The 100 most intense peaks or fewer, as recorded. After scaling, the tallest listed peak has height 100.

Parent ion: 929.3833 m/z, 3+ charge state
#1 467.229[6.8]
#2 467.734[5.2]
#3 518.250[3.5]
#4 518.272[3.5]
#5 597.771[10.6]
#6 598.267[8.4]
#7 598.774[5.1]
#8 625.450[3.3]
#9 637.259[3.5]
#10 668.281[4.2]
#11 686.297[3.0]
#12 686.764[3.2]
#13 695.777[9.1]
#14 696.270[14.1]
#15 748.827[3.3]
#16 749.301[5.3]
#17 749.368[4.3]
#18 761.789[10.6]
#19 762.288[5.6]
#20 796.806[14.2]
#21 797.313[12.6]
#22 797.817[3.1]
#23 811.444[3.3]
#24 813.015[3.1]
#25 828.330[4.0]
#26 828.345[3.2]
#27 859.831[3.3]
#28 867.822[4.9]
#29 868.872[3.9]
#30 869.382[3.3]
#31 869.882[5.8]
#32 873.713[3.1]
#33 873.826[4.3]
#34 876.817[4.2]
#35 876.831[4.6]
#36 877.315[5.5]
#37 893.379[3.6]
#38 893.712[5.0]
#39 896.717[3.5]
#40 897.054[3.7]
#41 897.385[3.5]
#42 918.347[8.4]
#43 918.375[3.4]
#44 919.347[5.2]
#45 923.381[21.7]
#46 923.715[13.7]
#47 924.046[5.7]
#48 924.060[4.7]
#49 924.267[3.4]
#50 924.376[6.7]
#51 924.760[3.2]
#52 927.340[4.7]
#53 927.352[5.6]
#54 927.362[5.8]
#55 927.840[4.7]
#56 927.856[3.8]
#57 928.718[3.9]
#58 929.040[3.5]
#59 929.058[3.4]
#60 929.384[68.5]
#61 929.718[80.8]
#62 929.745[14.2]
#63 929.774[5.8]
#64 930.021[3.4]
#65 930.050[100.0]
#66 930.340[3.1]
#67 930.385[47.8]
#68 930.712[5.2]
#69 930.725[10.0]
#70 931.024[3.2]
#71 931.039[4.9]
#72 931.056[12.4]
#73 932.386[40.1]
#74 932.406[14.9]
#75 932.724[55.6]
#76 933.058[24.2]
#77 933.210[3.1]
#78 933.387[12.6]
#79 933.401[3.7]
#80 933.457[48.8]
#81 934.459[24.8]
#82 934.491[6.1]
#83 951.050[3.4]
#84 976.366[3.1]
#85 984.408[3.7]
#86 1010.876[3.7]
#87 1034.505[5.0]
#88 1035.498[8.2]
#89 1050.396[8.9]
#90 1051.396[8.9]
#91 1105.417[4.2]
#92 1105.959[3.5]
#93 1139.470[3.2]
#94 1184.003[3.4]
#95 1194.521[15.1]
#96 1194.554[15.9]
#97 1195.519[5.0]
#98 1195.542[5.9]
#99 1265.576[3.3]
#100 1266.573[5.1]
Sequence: S[+79.9663]PQRAEADDPQDMAC[+57.0215]TPSGDSLETK (prob. 99%)
Formula: C107H173N32O49PS2 | Calculated mass: 2785.1208 Da | Precursor error: +2.6 ppm | Explained intensity: 45% | Bonds covered: 10 of 24 | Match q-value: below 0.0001 | Order taken from the database: P2-E6, A7-D9, P10-D12, P17-S18, G19-D20, S21-K25
Fragment assignments: 749.368 [y7], 933.457 [y9], 467.229 [y9++], 1034.505 [y10], 1194.521 [y11], 597.771 [y11++], 1265.576 [y12], 868.872 [y16++], 873.713 [y24+++], 749.301 [b6], 1050.396 [b9], 695.777 [b12++], 796.806 [b14++], 876.817 [b15++], 927.340 [b16++], 1105.417 [b20++], 918.347 [b8-NH3], 686.764 [b12-H2O++], 867.822 [b15-H2O++], 1010.876 [b18-NH3++], 896.717 [precursor-H3PO4+++], 923.381 [precursor-H2O+++], 929.384 [precursor+++], 467.734 [y9++ isotope], 797.313 [b14++ isotope], 797.817 [b14++ 2nd isotope], 869.382 [y16++ isotope], 869.882 [y16++ 2nd isotope], 877.315 [b15++ isotope], 897.054 [precursor-H3PO4+++ isotope], 897.385 [precursor-H3PO4+++ 2nd isotope], 919.347 [b8-NH3 isotope], 923.715 [precursor-H2O+++ isotope], 924.046 [precursor-H2O+++ 2nd isotope], 924.376 [precursor-H2O+++ 3rd isotope], 927.840 [b16++ isotope], 929.718 [precursor+++ isotope], 934.459 [y9 isotope], 1051.396 [b9 isotope], 1195.519 [y11 isotope], 1266.573 [y12 isotope]

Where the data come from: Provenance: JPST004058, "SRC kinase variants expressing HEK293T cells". Derived from Homo sapiens. Recorded for this sample: strain: HEK293T; material: cell lysate; extract: TiO2 phosphopeptide enrichment. Digestion protease: trypsin.